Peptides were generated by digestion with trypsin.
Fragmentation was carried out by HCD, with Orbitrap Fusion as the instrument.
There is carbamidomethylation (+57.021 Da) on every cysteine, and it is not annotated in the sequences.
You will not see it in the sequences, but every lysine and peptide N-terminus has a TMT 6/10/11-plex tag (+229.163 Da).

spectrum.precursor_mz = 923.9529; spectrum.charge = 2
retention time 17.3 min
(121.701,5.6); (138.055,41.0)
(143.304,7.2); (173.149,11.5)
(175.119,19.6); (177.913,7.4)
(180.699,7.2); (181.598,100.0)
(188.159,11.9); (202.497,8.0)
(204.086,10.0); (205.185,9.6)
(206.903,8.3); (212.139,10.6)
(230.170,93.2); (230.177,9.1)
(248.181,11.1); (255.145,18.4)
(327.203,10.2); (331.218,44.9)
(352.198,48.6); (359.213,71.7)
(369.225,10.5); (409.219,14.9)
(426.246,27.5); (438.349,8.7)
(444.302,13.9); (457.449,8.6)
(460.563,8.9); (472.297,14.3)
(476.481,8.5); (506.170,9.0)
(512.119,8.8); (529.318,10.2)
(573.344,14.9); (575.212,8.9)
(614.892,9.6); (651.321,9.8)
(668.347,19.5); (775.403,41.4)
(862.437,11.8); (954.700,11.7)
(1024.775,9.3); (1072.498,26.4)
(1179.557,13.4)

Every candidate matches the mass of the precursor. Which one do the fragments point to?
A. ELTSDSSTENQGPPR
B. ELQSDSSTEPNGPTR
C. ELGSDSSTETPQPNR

A. Count of matched b and y ions: 11 for A, 3 for B and 4 for C.

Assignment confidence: 0.99
Identified fragments:
intact tag 230.170
b1 359.213
y3-NH3 352.198
a1 331.218
b5 775.403
y4 426.246
y10 1072.498
y1 175.119
y6 668.347
y2-NH3 255.145
y4-NH3 409.219
b3 573.344
b2 472.297
a2 444.302
b9 1179.557
b6 862.437
y3 369.225
y6-NH3 651.321